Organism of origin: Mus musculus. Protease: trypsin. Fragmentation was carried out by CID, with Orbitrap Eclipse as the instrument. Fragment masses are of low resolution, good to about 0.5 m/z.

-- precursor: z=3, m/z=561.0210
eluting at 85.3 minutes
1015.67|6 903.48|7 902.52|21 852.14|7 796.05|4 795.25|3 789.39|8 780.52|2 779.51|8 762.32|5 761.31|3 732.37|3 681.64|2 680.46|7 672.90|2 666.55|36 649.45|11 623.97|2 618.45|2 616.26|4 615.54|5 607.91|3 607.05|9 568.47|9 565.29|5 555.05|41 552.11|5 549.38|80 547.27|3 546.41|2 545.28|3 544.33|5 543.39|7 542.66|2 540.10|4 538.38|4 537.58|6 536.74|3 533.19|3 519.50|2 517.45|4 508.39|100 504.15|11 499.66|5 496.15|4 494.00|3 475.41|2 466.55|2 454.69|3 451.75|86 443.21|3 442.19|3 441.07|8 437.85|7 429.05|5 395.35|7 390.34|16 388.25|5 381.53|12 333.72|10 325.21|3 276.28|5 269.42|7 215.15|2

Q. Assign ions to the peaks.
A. [(565.29, "y2"), (666.55, "y3"), (333.72, "y3(2+)"), (779.51, "y4"), (390.34, "y4(2+)"), (475.41, "y6(2+)"), (618.45, "b3"), (732.37, "b4"), (789.39, "b5"), (902.52, "b6"), (451.75, "b6(2+)"), (1015.67, "b7"), (508.39, "b7(2+)"), (649.45, "y3-17"), (607.05, "b9-18(2+)"), (555.05, "precursor-18(3+)"), (780.52, "y4+i"), (903.48, "b6+i")]

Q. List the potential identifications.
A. [TMTpro]-SLINGILTNK[TMTpro] - very strong, 99%